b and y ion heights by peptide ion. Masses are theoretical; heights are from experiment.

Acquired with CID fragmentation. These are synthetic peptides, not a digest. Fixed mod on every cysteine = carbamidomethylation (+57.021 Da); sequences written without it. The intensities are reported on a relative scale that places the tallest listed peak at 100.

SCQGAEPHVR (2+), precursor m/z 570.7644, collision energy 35
175.119	22	y1
248.070	16	b2
274.187	6	y2
319.174	3	y5²⁺
376.129	23	b3
411.246	3	y3
433.150	7	b4
434.174	4	b8²⁺
447.233	13	y8²⁺
504.187	14	b5
508.299	79	y4
527.248	24	y9²⁺
633.230	23	b6
637.342	21	y5
708.379	15	y6
730.282	7	b7
765.400	100	y7
867.341	4	b8
893.459	41	y8
966.410	18	b9

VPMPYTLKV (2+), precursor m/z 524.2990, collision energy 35
197.128	6	b2
246.181	4	y2
312.192	1	y5²⁺
328.169	5	b3
359.265	1	y3
360.718	2	y6²⁺
425.222	3	b4
426.238	13	y7²⁺
460.313	2	y4
465.760	17	b8²⁺
474.765	100	y8²⁺
588.285	1	b5
623.376	1	y5
689.333	1	b6
720.429	42	y6
802.417	14	b7
851.470	17	y7
930.512	6	b8
948.522	6	y8

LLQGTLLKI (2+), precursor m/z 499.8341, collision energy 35
227.175	35	b2
260.197	34	y2
294.210	1	y5²⁺
322.721	1	y6²⁺
355.234	32	b3
373.281	11	y3
386.750	37	y7²⁺
412.255	3	b4
434.287	37	b8²⁺
443.292	10	y8²⁺
486.365	6	y4
513.303	15	b5
587.413	5	y5
626.387	15	b6
644.434	60	y6
739.471	62	b7
772.493	100	y7
867.566	32	b8
885.577	6	y8

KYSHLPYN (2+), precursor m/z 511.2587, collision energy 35
258.632	1	b4²⁺
292.166	3	b2
296.124	10	y2
315.174	1	b5²⁺
363.700	4	b6²⁺
379.198	2	b3
393.177	87	y3
445.232	46	b7²⁺
447.211	1	y7²⁺
506.261	5	y4
516.257	4	b4
629.341	100	b5
643.320	5	y5
726.393	7	b6
730.352	7	y6
889.457	17	b7
893.415	13	y7